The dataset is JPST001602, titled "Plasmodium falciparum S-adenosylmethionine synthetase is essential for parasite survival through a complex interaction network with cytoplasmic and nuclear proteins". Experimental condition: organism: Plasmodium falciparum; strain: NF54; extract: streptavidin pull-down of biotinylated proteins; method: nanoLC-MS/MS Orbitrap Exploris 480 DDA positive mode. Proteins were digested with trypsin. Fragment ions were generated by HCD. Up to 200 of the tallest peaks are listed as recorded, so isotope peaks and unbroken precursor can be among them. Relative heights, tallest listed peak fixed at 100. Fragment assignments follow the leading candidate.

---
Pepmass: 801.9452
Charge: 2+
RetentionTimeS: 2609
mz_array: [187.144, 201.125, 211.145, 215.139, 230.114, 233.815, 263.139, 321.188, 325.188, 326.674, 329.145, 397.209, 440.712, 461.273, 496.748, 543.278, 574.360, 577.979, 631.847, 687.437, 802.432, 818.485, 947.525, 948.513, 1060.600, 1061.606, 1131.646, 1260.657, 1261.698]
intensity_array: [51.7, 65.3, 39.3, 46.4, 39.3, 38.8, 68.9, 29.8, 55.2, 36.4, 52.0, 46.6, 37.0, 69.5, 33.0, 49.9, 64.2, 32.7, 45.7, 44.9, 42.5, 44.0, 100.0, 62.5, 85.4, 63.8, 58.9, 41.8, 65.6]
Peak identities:
y4 461.273
y5 574.360
y6 687.437
y7 818.485
y8 947.525
y9 1060.600
y10 1131.646
b2 215.139
b5 543.278
b3-H2O 325.188
a2 187.144
LS internal 201.125
TQ internal 230.114
QEA internal 329.145
y9 isotope 1061.606
Putative IDs:
#1 ITQEAIEMILSNIK: high, 99%
Chemical formula: C70H123N17O23S | Explained intensity: 59% | Backbone bonds with an ion: 8 of 13 | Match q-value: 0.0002 | Neutral mass: 1601.876 Da